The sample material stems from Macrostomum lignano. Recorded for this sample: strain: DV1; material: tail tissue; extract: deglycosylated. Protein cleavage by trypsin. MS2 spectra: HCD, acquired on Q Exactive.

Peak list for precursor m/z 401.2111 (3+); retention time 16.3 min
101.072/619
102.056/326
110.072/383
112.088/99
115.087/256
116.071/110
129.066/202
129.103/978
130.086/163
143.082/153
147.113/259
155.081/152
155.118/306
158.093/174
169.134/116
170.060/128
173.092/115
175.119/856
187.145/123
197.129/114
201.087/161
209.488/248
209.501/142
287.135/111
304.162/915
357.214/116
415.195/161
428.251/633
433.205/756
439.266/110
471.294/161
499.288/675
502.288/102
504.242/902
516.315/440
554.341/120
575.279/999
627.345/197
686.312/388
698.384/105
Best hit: KVEAAQAAEER 99%
Modifications: none
Molecular formula: C49H84N16O19
Mass error: +1.3 ppm
Observed mass: 1200.611 Da
Peaks accounted for:
575.279  y5
304.162  y2
504.242  y4
175.119  y1
433.205  y3
499.288  b5
428.251  b4
101.072  immonium Q
686.312  y6-NH3
102.056  immonium E
115.087  int AA-CO
627.345  b6
158.093  y1-NH3
471.294  a5
415.195  y3-H2O
201.087  int EA
143.082  int AA
357.214  b3
173.092  int EA-CO
287.135  y2-NH3
698.384  b7
112.088  immonium R-NH3